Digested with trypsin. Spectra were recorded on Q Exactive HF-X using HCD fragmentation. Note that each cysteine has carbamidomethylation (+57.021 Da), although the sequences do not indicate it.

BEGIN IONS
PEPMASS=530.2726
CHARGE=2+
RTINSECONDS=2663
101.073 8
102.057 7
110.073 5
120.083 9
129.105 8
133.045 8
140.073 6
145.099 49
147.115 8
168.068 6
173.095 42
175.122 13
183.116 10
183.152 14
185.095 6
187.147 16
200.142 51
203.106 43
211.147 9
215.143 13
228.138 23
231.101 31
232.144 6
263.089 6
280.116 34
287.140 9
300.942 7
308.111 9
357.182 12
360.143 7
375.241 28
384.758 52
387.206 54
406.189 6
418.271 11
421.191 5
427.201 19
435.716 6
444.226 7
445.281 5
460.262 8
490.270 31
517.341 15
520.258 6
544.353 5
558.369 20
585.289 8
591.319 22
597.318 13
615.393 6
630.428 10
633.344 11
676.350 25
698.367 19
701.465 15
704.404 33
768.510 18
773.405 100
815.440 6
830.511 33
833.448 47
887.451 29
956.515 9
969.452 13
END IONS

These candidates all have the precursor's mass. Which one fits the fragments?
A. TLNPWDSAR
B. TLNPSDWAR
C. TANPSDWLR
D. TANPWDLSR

D

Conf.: confident
Annotation: 145.099 -> a2+; 173.095 -> b2+; 175.122 -> y1+; 287.140 -> b3+; 375.241 -> y3+; 387.206 -> y6++; 435.716 -> y7-NH3++; 444.226 -> y7++; 490.270 -> y4+; 676.350 -> y5+; 773.405 -> y6+; 887.451 -> y7+
Likely co-fragmented peptide: TEEAIVSALK [z=2] - 147.115 -> y1+; 231.101 -> b2+; 360.143 -> b3+; 418.271 -> y4+; 517.341 -> y5+; 630.428 -> y6+; 701.465 -> y7+; 830.511 -> y8+